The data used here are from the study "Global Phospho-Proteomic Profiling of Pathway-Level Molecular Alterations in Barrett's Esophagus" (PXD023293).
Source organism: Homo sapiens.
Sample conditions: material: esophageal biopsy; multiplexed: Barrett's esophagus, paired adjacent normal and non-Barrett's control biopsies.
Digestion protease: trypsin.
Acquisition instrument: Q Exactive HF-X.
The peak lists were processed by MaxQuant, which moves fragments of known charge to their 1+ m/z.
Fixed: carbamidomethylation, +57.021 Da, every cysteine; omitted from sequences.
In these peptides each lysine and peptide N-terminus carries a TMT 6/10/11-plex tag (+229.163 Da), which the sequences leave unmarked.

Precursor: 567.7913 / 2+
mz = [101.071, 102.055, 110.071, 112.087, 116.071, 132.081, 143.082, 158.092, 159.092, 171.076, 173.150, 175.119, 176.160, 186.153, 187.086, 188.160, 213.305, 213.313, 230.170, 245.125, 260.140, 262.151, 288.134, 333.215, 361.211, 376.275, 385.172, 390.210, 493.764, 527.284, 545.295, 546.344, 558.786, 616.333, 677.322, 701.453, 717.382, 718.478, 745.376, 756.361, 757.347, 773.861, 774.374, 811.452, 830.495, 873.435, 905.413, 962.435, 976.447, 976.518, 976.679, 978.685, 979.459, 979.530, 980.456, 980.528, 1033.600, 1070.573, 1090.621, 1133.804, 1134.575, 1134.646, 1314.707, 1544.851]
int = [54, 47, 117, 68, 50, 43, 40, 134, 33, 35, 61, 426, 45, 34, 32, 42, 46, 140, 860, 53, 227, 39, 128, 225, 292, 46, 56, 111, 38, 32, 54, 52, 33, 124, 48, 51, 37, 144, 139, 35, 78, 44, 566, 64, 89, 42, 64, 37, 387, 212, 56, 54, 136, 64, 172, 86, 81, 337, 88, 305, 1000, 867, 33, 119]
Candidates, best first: {"MPSAEQSR": 0.99}
Precursor mass error: -1.9 ppm
Explained intensity: 49%
Bond coverage: 7 of 7
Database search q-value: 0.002
Source protein: Mitogen-activated protein kinase-binding protein 1 (MAPKBP1, O60336)
Precursor neutral mass: 1133.568 Da
Order not fixed by the main ion series: none
Explained peaks:
* 101.07 = imm(Q)
* 102.06 = imm(E)
* 112.09 = imm(R-17)
* 158.09 = y1-17
* 175.12 = y1
* 230.17 = tag ion
* 245.13 = y2-17
* 262.15 = y2
* 333.22 = a1
* 361.21 = b1
* 385.17 = PSAE internal
* 390.21 = y3
* 527.28 = b3-18
* 545.30 = b3
* 558.79 = prec-18^2+
* 616.33 = b4
* 677.32 = y6
* 717.38 = a5
* 745.38 = b5
* 756.36 = y7-18
* 757.35 = y7-17
* 774.37 = y7
* 873.44 = b6
* 1134.58 = prec